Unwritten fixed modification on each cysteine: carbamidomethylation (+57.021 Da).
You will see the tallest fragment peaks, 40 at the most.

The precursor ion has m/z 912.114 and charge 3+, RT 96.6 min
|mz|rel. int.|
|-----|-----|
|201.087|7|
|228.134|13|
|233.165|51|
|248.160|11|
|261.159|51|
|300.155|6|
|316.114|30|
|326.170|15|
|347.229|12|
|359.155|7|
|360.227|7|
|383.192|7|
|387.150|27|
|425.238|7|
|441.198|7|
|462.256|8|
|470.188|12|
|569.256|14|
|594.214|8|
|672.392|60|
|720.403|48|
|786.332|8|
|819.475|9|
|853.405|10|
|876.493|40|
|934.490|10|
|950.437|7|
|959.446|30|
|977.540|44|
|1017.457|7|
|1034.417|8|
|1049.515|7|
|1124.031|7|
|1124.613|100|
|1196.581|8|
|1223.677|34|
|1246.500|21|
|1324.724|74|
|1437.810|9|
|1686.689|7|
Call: LFVQTIDPDHEDKFDFDPLDVTK (confidence 99%)
Mods: none; Backbone bonds with an ion: 12 of 22; Precursor neutral mass: 2733.320 Da; Order not shown by the fragments: L1-F2, T5-D7, P8-D9, H10-K13, F16-D17, P18-L19, T22-K23
Explained peaks:
ion	m/z
y6	672.392
b2	261.159
a2	233.165
y16^2+	959.446
int IDP	326.170
y3	347.229
y2	248.160
y14^2+	853.405
y8	934.490
y4	462.256
y10	1196.581
int PDHED	594.214
y19^2+	1124.031
y9	1049.515
b3	360.227
int PLDV	425.238
int IDPD	441.198
y16-H2O^2+	950.437

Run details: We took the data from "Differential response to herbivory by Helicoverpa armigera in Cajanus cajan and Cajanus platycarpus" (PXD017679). Biological source: Cajanus cajan. Leaf protein extraction, FASP digestion with trypsin, C18 stage-tip cleanup, LC-MS/MS on Q Exactive HF. The sample: material: leaf. Peptides were produced with trypsin as the protease. Instrument = Q Exactive HF.